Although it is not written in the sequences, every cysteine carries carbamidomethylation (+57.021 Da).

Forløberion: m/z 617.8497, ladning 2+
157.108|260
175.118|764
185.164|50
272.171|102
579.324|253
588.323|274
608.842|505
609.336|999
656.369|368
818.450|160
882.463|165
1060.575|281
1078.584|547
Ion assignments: [(175.118, "y1 +R"), (656.369, "y6"), (882.463, "y8 +PE"), (1078.584, "y10 +PV"), (579.324, "b5"), (818.450, "b8 +PAA"), (1060.575, "b10 +LE"), (157.108, "y1-H2O"), (608.842, "parent-H2O 2+"), (609.336, "parent-NH3 2+")]
Possible identities: {"RPVPEPAALER": "99%"}
Calculated monoisotopic mass: 1233.6830 Da | Matched intensity: 91% | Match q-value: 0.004 | Observed mass: 1233.685 Da

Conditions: Conditions of this sample: organism: Homo sapiens; material: dental calculus (ancient). Digestion protease: trypsin. Instrument: Q Exactive HF.